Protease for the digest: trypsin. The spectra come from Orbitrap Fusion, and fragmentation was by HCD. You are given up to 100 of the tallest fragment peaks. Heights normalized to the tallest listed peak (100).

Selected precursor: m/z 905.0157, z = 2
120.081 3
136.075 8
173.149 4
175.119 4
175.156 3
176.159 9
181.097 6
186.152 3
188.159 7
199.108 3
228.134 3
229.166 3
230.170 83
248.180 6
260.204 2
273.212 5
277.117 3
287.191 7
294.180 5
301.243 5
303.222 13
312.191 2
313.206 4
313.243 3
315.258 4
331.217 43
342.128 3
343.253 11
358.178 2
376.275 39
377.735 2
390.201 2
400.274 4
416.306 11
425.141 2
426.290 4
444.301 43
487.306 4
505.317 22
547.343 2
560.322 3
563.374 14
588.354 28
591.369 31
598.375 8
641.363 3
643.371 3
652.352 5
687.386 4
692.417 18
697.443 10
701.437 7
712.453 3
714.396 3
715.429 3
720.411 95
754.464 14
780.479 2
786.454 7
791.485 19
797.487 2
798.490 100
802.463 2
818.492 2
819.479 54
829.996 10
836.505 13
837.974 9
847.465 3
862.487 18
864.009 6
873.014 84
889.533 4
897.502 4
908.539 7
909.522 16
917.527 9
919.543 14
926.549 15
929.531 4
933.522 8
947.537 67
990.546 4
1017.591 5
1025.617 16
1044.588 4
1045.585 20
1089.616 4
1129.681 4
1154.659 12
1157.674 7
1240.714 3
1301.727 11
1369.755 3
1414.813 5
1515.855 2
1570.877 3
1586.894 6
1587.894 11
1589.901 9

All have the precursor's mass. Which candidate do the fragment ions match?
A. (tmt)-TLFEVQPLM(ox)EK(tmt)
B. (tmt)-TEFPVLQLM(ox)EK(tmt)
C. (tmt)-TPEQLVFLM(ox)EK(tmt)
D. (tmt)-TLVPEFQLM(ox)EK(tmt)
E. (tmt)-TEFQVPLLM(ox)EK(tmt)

A, peptide (tmt)-TLFEVQPLM(ox)EK(tmt). Count of matched b and y ions: 14 for A, 6 for B, 6 for C, 7 for D and 6 for E.

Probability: 99%
Assignments: 120.081 -> immonium F, 230.170 -> whole tag, 303.222 -> a1, 331.217 -> b1, 358.178 -> internal-PLM(ox), 376.275 -> y1, 390.201 -> internal-LFE, 416.306 -> a2, 426.290 -> b2-H2O, 444.301 -> b2, 487.306 -> y2-H2O, 505.317 -> y2, 563.374 -> a3, 588.354 -> y3-CH4SO, 591.369 -> b3, 652.352 -> y3, 692.417 -> a4, 701.437 -> y4-CH4SO, 720.411 -> b4, 791.485 -> a5, 798.490 -> y5-CH4SO, 819.479 -> b5, 862.487 -> y5, 873.014 -> precursor-CH4SO(2+), 919.543 -> a6, 926.549 -> y6-CH4SO, 929.531 -> b6-H2O, 947.537 -> b6, 990.546 -> y6, 1025.617 -> y7-CH4SO, 1044.588 -> b7, 1089.616 -> y7, 1129.681 -> a8, 1154.659 -> y8-CH4SO, 1157.674 -> b8, 1240.714 -> b9-CH4SO, 1301.727 -> y9-CH4SO, 1369.755 -> b10-CH4SO, 1414.813 -> y10-CH4SO